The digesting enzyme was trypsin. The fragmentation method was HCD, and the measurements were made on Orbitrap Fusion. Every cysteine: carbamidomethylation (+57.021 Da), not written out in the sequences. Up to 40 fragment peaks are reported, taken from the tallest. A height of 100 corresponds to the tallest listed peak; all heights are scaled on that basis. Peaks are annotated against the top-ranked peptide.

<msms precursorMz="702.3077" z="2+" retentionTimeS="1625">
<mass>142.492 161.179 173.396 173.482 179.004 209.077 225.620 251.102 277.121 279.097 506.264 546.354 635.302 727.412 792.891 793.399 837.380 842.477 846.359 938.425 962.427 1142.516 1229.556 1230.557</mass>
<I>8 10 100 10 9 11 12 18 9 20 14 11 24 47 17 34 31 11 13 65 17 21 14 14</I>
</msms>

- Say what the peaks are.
  506.264 [y4] | 635.302 [y5] | 837.380 [y6] | 938.425 [y7] | 1142.516 [y9] | 1229.556 [y10] | 1230.557 [y10 isotope]

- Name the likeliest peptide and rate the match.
  SSSGFTW(ox)EETTR (prob. 90%)

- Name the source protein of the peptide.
  S-adenosylmethionine synthase (metK, A0A0D8FST6), residues 374 to 385.

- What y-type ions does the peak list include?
  y4, y5, y6, y7, y9 and y10.